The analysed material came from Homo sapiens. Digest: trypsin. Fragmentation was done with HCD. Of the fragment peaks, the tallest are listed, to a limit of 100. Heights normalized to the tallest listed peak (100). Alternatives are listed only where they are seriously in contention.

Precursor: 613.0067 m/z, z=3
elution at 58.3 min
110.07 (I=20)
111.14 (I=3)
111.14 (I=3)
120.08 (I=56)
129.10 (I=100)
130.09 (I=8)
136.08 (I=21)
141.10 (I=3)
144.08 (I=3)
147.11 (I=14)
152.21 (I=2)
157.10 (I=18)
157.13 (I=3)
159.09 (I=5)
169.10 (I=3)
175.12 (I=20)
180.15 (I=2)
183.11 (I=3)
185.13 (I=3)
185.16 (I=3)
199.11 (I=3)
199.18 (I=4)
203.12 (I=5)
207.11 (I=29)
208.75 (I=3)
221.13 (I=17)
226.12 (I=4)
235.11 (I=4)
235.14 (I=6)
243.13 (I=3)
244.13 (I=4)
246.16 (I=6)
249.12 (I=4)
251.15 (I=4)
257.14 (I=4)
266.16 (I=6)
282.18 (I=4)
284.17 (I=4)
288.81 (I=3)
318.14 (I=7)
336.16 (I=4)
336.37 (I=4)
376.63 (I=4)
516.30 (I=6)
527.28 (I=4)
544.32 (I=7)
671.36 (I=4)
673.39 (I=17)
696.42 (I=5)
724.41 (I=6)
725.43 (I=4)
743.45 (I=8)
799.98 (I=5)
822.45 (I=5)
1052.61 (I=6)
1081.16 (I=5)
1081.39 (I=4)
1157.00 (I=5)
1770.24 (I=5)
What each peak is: 147.11 y1 | 284.17 y2 | 544.32 y4 | 743.45 y6 | 157.10 b2 | 244.13 b3 | 130.09 y1-NH3 | 266.16 y2-H2O | 226.12 b3-H2O | 129.10 a2 | 207.11 internal SF-CO | 221.13 internal FT-CO | 235.11 internal SF | 249.12 internal FT | 251.15 internal LH | 318.14 internal SFT-H2O | 336.16 internal SFT | 110.07 immonium H | 120.08 immonium F
ID: GVSFTFGAEVVAKFLHK
Probability: 90%
Other contenders: none in contention
Modifications: none; Chemical formula: C88H133N21O22; Theoretical neutral mass: 1835.9934 Da; Intensity explained: 61%; Backbone bonds with an ion: 6 of 16; Stretches of unproven order: G1-V2, F4-V11, A12-K13, F14-L15